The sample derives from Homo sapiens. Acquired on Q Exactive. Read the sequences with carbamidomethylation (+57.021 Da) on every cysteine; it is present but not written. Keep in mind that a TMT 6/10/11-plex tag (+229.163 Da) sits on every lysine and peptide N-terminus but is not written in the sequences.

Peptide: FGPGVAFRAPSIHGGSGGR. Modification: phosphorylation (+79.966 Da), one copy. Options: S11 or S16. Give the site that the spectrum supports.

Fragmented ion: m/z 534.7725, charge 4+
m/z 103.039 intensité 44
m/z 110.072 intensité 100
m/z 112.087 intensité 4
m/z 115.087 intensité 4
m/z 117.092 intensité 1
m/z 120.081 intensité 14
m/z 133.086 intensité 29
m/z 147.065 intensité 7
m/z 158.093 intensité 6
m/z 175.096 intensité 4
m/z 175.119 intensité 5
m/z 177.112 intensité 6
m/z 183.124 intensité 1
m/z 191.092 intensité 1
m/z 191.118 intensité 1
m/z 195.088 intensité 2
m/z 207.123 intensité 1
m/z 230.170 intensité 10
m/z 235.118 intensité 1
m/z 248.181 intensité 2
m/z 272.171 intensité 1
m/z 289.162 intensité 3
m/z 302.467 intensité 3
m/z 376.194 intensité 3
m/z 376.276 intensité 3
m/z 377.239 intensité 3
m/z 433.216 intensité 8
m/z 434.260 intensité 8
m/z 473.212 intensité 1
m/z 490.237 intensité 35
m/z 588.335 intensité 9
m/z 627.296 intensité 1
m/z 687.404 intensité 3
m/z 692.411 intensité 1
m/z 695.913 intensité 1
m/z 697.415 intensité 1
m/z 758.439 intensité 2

Putting the modification on S11 matches y4+ at 376.194, y5+ at 433.216 and y6+ at 490.237; putting it on S16 does not. The modification is assigned to S11: FGPGVAFRAPS[Phospho]IHGGSGGR.

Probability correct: 99%
Peak assignments:
mz,ion
110.072,imm H
112.087,imm R-NH3
120.081,imm F
158.093,y1-NH3+
175.119,y1+
195.088,internal HG
230.170,tag ion
289.162,y3+
376.194,y4+
377.239,b1+
433.216,y5+
434.260,b2+
473.212,y6-NH3+
490.237,y6+
588.335,b4+
627.296,y7+
687.404,b5+
758.439,b6+